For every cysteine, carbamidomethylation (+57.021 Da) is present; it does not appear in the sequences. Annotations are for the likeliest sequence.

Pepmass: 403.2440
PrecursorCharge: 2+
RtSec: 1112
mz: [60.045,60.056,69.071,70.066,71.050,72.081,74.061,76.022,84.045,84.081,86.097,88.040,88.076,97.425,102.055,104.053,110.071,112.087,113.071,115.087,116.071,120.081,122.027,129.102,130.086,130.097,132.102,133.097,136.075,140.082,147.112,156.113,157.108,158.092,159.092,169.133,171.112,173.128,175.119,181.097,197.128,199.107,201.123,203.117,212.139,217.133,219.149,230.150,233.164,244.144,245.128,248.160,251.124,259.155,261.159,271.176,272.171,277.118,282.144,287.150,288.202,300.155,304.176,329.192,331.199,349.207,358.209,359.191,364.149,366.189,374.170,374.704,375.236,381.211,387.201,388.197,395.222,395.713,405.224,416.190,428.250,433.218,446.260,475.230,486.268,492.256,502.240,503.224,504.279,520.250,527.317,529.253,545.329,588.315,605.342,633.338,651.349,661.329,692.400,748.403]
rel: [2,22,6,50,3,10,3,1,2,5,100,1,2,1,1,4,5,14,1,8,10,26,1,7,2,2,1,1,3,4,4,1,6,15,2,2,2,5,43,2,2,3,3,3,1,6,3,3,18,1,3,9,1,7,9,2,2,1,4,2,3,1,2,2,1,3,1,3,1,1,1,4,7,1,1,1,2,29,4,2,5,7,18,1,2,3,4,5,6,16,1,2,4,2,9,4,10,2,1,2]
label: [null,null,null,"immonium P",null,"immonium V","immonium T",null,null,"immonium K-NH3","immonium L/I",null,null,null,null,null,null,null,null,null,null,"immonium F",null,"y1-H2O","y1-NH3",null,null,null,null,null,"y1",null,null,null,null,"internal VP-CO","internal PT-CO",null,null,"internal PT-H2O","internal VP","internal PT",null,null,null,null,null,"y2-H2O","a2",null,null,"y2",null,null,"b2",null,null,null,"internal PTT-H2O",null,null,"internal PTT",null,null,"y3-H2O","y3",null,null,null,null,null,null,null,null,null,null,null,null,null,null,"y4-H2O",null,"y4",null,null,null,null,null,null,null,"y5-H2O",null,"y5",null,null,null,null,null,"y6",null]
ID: IFVPTTK
Confidence: 95%
Matched intensity: 46% | Cleavages seen: 6 of 6 | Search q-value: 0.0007 | From protein: Small proline-rich protein 3 (SPRR3, Q9UBC9) | Location: 32-38 | Organism: Homo sapiens

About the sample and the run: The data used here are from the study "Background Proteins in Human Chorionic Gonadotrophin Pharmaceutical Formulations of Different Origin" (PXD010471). Species: Homo sapiens. Protein cleavage by trypsin. Measured on Q Exactive (HCD).